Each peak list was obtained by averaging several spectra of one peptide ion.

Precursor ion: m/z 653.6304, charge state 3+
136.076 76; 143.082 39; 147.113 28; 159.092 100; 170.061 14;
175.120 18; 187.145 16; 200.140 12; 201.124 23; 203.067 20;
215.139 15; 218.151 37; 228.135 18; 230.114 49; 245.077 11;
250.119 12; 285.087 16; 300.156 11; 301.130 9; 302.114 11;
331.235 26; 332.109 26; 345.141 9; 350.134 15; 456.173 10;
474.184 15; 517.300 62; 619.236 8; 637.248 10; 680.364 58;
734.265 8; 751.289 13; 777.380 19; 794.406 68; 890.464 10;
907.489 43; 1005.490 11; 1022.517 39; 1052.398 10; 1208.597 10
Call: AASDEYNWDLNYGEIAK (99%)
PTMs: none | Calculated mass: 1957.8694 Da | Matched intensity: 91% | Backbone bonds with an ion: 14 of 16
Fragment assignments: Imm-W (159.092); Imm-Y (136.076); y7+ (794.406); y5+ (517.300); y6+ (680.364); b3+ (230.114); y8+ (907.489); b2+ (143.082); y9+ (1022.517); y2+ (218.151); y1+ (147.113); y3+ (331.235); int SDE (332.109); y2-NH3+ (201.124); int SD (203.067); y7-NH3+ (777.380); int LN (228.135); b5+ (474.184); int YGE (350.134); b7+ (751.289); y2-H2O+ (200.140); int DE (245.077); int GEI (300.156); int WD (302.114); y9-NH3+ (1005.490); b6+ (637.248); b9+ (1052.398); y10+ (1208.597); y8-NH3+ (890.464); b5-H2O+ (456.173); b4+ (345.141); int NW (301.130); b7-NH3+ (734.265); b6-H2O+ (619.236)

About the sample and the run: The biological material was derived from Escherichia coli. Fragmentation used: HCD.